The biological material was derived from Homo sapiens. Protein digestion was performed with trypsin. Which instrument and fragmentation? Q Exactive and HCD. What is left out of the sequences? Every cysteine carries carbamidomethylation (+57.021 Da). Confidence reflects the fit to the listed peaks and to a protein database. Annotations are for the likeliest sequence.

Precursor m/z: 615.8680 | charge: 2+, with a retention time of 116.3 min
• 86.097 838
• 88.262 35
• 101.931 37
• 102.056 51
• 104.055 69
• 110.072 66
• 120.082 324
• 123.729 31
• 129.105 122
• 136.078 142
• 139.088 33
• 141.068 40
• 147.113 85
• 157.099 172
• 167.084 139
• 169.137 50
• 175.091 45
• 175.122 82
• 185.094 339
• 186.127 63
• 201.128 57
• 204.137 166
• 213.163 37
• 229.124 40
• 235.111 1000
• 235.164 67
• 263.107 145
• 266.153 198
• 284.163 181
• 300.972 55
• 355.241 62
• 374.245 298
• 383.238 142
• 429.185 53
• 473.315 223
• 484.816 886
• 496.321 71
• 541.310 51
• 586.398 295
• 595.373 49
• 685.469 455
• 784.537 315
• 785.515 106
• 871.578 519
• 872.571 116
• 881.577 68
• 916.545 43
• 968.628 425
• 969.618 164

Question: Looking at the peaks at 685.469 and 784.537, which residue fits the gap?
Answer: The match is valine (V): gap 99.068, residue mass 99.068.

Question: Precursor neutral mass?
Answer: 1229.721 Da [(m/z − 1.00728) × 2].

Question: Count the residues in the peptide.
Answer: 12 residues.

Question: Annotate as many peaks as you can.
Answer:
mz,ion
86.097,L/I immonium
120.082,F immonium
129.105,y1-H2O
147.113,y1
157.099,internal VG
167.084,internal PS-H2O
185.094,internal PS
186.127,y2-H2O
204.137,y2
213.163,internal VL
235.111,a2
263.107,b2
266.153,internal PSV-H2O
284.163,internal PSV
374.245,y4
429.185,b4-H2O
473.315,y5
484.816,y10++
496.321,internal PSVVL
586.398,y6
685.469,y7
784.537,y8
871.578,y9
968.628,y10

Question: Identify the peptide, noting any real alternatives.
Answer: DFPSVVLVGLGK
Confidence: firm, 99%
Could also be: none

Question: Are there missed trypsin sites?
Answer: Zero.

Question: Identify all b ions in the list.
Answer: b2.